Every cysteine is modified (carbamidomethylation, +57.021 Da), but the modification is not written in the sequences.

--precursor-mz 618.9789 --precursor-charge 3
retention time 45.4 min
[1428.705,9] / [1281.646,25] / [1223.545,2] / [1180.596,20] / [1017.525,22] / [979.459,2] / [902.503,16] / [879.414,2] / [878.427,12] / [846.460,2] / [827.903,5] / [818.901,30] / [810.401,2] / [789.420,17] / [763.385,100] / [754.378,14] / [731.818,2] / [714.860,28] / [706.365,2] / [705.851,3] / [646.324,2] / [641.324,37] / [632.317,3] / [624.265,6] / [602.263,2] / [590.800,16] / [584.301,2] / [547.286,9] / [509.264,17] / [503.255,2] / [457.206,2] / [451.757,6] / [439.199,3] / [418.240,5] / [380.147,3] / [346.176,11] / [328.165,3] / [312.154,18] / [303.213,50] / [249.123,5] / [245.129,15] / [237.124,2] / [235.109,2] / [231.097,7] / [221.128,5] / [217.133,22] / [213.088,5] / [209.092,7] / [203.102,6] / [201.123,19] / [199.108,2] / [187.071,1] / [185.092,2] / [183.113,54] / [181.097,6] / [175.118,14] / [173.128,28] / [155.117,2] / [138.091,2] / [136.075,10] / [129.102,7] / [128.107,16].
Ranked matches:
  VTEPFTYDLK(+114.04)EDKR (confident)
Elemental formula: C82H127N21O28
Theoretical neutral mass: 1853.9159 Da
Precursor error: -0.6 ppm
Bond coverage: 13 of 13
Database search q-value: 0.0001
From protein: Interferon-activable protein 204 (Ifi204, P0DOV2)
Residues: 440-453
Protein's organism: Mus musculus
Neutral mass: 1853.915 Da
Fragment annotation: y(11)++ at 763.385, b(2)-H2O+ at 183.113, y(2)+ at 303.213, y(9)++ at 641.324, y(12)-H2O++ at 818.901, a(2)+ at 173.128, y(10)++ at 714.860, y(9)+ at 1281.646, y(7)+ at 1017.525, int PF-CO at 217.133, y(8)+ at 1180.596, b(2)+ at 201.123, b(3)-H2O+ at 312.154, y(5)+ at 789.420, y(7)++ at 509.264, y(6)+ at 902.503, y(8)++ at 590.800, int PF at 245.129, y(11)-H2O++ at 754.378, y(1)+ at 175.118, y(13)++ at 878.427, int PFT at 346.176, Y immonium at 136.075, y(10)+ at 1428.705, y(4)+ at 547.286, int TE at 231.097, int PFTYD at 624.265, int TE-CO at 203.102, y(6)++ at 451.757, int FT-CO at 221.128, y(3)+ at 418.240, int TE-H2O at 213.088, int FT at 249.123, y(12)++ at 827.903, int PFT-H2O at 328.165, y(10)-H2O++ at 705.851, int TYD at 380.147, y(9)-H2O++ at 632.317

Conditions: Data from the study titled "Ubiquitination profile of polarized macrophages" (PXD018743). Sample from Mus musculus. Conditions of this sample: material: macrophages; treatment: lipopolysaccharide; extract: K-ε-GG ubiquitin remnant peptide enrichment. The digesting enzyme was trypsin. Note that the data were acquired on Q Exactive with HCD fragmentation.